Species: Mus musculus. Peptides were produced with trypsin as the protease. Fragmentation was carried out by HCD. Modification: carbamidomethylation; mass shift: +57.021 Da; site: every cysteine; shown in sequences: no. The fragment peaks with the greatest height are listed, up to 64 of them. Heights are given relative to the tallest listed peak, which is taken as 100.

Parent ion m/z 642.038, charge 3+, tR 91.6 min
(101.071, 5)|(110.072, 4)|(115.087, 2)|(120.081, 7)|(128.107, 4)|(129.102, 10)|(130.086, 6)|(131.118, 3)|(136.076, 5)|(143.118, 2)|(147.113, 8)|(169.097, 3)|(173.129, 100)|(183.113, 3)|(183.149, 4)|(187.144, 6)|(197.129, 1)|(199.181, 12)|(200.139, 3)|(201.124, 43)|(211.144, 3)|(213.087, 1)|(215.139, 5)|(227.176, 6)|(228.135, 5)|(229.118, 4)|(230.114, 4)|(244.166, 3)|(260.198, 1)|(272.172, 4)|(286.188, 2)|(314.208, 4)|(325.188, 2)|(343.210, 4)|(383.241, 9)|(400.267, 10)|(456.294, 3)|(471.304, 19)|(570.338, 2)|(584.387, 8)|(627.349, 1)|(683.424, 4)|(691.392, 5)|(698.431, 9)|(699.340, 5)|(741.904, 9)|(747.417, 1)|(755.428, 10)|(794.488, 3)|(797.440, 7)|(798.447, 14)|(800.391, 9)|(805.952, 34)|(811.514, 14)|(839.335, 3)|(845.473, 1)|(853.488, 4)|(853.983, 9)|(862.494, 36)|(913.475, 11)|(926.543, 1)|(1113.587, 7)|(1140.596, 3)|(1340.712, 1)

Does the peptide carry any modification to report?
No, none.

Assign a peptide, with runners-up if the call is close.
SLLTQVRAEDLNIAPRK
Probability: 99%

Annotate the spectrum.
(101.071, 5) imm(Q)|(110.072, 4) none|(115.087, 2) none|(120.081, 7) none|(128.107, 4) none|(129.102, 10) y1-H2O+|(130.086, 6) y1-NH3+|(131.118, 3) none|(136.076, 5) none|(143.118, 2) none|(147.113, 8) y1+|(169.097, 3) int(AP)|(173.129, 100) a2+|(183.113, 3) b2-H2O+|(183.149, 4) none|(187.144, 6) int(LT-CO)|(197.129, 1) int(LT-H2O)|(199.181, 12) int(LL-CO)|(200.139, 3) int(QV-CO)|(201.124, 43) b2+|(211.144, 3) none|(213.087, 1) none|(215.139, 5) int(LT)|(227.176, 6) int(LL)|(228.135, 5) int(QV)|(229.118, 4) int(DL)|(230.114, 4) int(TQ)|(244.166, 3) none|(260.198, 1) none|(272.172, 4) none|(286.188, 2) y2-NH3+|(314.208, 4) b3+|(325.188, 2) none|(343.210, 4) none|(383.241, 9) y3-NH3+|(400.267, 10) y3+|(456.294, 3) none|(471.304, 19) y4+|(570.338, 2) none|(584.387, 8) y5+|(627.349, 1) none|(683.424, 4) none|(691.392, 5) none|(698.431, 9) y6+|(699.340, 5) none|(741.904, 9) none|(747.417, 1) none|(755.428, 10) y13++|(794.488, 3) y7-NH3+|(797.440, 7) y14-NH3++|(798.447, 14) none|(800.391, 9) none|(805.952, 34) y14++|(811.514, 14) y7+|(839.335, 3) none|(845.473, 1) none|(853.488, 4) y15-H2O++|(853.983, 9) y15-NH3++|(862.494, 36) y15++|(913.475, 11) none|(926.543, 1) y8+|(1113.587, 7) b10+|(1140.596, 3) none|(1340.712, 1) b12+

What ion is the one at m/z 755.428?
The signal at m/z 755.428 corresponds to y13++, namely the last 13 residues (QVRAEDLNIAPRK), charge 2+.

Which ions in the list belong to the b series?
b2, b3, b10 and b12.